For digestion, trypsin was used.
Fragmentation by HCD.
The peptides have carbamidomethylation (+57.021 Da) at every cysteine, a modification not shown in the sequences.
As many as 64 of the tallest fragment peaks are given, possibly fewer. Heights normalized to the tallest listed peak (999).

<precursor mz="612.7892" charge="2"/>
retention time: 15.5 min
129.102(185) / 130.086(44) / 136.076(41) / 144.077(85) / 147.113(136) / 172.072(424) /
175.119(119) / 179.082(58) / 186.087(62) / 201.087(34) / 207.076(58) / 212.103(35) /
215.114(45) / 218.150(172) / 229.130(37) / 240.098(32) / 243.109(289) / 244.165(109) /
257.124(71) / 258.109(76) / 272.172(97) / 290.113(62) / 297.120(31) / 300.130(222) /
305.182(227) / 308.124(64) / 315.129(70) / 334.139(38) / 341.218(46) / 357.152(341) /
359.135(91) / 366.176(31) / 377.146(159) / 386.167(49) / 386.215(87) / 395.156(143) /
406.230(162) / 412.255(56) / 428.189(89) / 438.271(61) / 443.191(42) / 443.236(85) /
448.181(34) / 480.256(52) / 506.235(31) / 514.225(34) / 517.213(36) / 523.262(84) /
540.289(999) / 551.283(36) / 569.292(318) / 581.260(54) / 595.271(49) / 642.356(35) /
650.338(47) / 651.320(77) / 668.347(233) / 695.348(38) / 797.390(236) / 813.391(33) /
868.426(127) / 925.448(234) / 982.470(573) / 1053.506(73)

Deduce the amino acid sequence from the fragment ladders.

Converting the precursor at m/z 612.7892 (2+) to neutral mass gives 1223.564 Da.

Reading the y ions from the C-terminus, with water plus a proton (19.018) as the start:
y1 175.119: +156.101 = R
y(n) 386.215: +211.096 = a mass that would fit N + P
y(n) 443.236: +57.021 = G
y(n) 540.289: +97.053 = P
y(n) 668.347: +128.058 = Q
y(n) 797.390: +129.043 = E
y(n) 868.426: +71.036 = A
y(n) 925.448: +57.022 = G
y(n) 982.470: +57.022 = G
y(n) 1053.506: +71.036 = A
Intact peptide (MH+) less the final y ion: 171.07 = a mass that would fit G + N

Stepping through the b ions from the N-terminus, beginning from a proton (1.007):
b2 172.072: +171.065 = a mass that would fit G + N
b3 243.109: +71.037 = A
b4 300.130: +57.021 = G
b5 357.152: +57.022 = G
b6 428.189: +71.037 = A

What the steps support is <171.065>AGGAEQPG<211.096>R; they leave the rest open.

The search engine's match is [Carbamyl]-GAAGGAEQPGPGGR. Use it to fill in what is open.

[Carbamyl]-GA accounts for the 171.065 gap (calc. 171.064).
PGG accounts for the 211.096 gap (calc. 211.096).
Peptide mass: 1223.564 Da (calculated).

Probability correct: 99%
Peak annotations:
  144.077 a2
  172.072 b2
  175.119 y1
  186.087 internal AGG
  201.087 internal AE
  212.103 internal GPG
  215.114 a3
  240.098 internal EQ-H2O
  243.109 b3
  257.124 internal AAGG
  258.109 internal EQ
  300.130 b4
  315.129 internal GGAE
  357.152 b5
  366.176 internal PGPGG
  386.167 internal GAEQ
  386.215 y4
  428.189 b6
  443.236 y5
  523.262 y6-NH3
  540.289 y6
  651.320 y7-NH3
  668.347 y7
  797.390 y8
  868.426 y9
  925.448 y10
  982.470 y11
  1053.506 y12